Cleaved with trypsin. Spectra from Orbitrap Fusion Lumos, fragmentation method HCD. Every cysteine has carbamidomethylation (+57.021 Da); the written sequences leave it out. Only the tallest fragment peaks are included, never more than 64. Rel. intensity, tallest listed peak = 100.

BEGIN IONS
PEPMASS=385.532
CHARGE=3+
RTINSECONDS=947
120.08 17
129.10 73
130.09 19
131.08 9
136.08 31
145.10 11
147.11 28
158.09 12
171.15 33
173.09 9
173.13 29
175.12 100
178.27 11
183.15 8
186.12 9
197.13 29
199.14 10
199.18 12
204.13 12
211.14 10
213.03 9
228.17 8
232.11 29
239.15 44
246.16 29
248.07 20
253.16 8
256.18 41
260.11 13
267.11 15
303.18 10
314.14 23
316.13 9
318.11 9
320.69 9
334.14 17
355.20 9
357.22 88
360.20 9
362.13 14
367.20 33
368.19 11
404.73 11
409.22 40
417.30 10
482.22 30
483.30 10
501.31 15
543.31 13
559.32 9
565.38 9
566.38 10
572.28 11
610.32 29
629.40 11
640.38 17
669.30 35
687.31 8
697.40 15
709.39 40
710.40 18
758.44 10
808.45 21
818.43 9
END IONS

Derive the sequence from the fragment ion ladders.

The precursor's neutral mass is 1153.574 Da, given m/z 385.532 and charge 3+.

y ladder, starting at 19.018 for water plus a proton, read from the C-terminus:
y1 147.11: +128.09 = K
y2 204.13: +57.02 = G
y3 367.20: +163.07 = Y
y4 482.22: +115.02 = D
y5 610.32: +128.10 = K
y6 709.39: +99.07 = V
y7 808.45: +99.06 = V
Spacing between the final y ion and MH+: 346.13 = an unassigned stretch

Together the steps give {346.13}VVKDYGK, with each open stretch written as its mass.

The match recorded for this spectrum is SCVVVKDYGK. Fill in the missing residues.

SC[Carbamidomethyl]V accounts for the 346.13 gap (calc. 346.131).
Peptide mass: 1153.580 Da (calculated).

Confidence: 0.99
Assigned peaks: y1 147.11, y2 204.13, y3 367.20, y4 482.22, y5 610.32, y6 709.39, y6^2+ 355.20, y7 808.45, y7^2+ 404.73, b2 248.07, y1-H2O 129.10, y1-NH3 130.09, y2-H2O 186.12, imm. Y 136.08